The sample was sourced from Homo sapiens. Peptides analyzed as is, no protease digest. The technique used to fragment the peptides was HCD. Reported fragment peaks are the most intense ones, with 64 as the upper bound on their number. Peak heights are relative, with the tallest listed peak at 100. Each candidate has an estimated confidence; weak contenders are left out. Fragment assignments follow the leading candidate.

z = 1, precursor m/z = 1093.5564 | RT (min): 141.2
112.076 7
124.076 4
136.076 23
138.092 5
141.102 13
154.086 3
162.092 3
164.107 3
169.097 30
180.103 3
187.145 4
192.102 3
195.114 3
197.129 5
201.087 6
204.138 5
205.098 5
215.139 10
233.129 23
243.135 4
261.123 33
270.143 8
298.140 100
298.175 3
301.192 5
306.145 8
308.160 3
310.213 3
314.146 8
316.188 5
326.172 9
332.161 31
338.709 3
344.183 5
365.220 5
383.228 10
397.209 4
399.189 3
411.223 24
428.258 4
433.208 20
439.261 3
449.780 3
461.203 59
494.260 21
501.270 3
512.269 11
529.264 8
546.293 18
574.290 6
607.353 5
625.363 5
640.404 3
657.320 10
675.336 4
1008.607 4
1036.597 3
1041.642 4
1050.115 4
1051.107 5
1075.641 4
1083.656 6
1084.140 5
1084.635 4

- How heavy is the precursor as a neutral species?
  Evaluating 1 × (m/z − 1.00728) gives 1092.549 Da.

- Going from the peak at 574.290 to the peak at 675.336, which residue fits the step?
  Between the peaks lies a gap of 101.046, matching threonine (T), for which the residue mass is 101.048.

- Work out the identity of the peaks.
  Imm-Y at 136.08, y1 at 205.10, a2 at 233.13, b2 at 261.12, PAE internal at 298.14, TLT-H2O internal at 298.18, y2 at 306.15, TLT internal at 316.19, EIT-H2O internal at 326.17, b3 at 332.16, EIT internal at 344.18, PAEI internal at 411.22, a4 at 433.21, b4 at 461.20, PAEIT internal at 512.27, a5 at 546.29, b5 at 574.29, b6-H2O at 657.32, b6 at 675.34

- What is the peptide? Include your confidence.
  YPAEITLTW (confidence 0.99)

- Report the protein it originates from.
  HLA class I histocompatibility antigen, A alpha chain (HLA-A, P04439), residues 233 to 241; the same sequence is also encoded elsewhere (other genes: 5).

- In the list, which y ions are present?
  y1 and y2.